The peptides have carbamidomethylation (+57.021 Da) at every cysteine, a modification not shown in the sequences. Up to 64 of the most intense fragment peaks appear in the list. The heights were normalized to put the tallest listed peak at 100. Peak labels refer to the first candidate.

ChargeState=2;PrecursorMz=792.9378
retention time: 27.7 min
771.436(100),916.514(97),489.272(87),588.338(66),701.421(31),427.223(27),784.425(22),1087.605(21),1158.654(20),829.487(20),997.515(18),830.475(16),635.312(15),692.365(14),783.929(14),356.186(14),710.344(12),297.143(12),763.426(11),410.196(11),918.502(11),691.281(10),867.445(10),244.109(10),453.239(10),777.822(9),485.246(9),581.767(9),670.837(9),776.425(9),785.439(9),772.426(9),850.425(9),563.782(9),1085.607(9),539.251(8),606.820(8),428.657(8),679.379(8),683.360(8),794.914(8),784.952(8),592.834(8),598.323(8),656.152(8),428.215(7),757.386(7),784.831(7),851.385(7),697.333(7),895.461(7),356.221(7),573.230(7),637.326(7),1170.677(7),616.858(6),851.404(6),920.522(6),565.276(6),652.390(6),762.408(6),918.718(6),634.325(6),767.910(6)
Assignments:
- b4, 356.186
- b5-NH3, 410.196
- b5, 427.223
- y4, 489.272
- y5, 588.338
- y11-NH3(2+), 606.820
- y13-NH3(2+), 692.365
- y6, 701.421
- precursor-H2O(2+), 783.929
- precursor-NH3(2+), 784.425
- y7, 829.487
- y8, 916.514
- b10, 997.515
- y9, 1087.605
- y10, 1158.654
Peptide: AIGNAAK[Carbamyl]SQIVTNVR (confidence 0.90)
Calculated mass: 1583.8744 Da
Mass error: -8.4 ppm
Measured neutral mass: 1583.861 Da
Residues whose order the peaks leave open: A1-N4, T12-R15

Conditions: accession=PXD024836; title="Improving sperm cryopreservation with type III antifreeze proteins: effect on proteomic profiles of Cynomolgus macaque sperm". Proteins were digested with trypsin. The instrument used was timsTOF Pro.